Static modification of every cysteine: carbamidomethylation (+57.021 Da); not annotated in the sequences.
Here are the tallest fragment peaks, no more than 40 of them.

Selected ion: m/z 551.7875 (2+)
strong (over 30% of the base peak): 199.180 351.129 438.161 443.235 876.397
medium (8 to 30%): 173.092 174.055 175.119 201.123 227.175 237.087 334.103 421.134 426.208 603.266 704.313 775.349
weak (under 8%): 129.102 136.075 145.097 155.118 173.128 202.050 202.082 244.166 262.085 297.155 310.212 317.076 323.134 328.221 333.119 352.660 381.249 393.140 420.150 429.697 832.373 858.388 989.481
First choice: LLTATCPGNR (about even) / LITATCPGNR (about even)
Leucine and isoleucine cannot be told apart here.
Neutral mass: 1101.560 Da
Peak annotations for the first candidate: [(175.119, "y1"), (443.235, "y4"), (603.266, "y5"), (704.313, "y6"), (352.660, "y6 2+"), (775.349, "y7"), (876.397, "y8"), (989.481, "y9"), (227.175, "b2"), (328.221, "b3"), (426.208, "y4-NH3"), (858.388, "y8-H2O"), (429.697, "y8-H2O 2+"), (310.212, "b3-H2O"), (381.249, "b4-H2O"), (199.180, "a2"), (145.097, "internal TA-CO"), (173.092, "internal TA"), (262.085, "internal TC"), (333.119, "internal ATC")]

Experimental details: For digestion, trypsin was used. Instrument for these spectra: Q Exactive HF.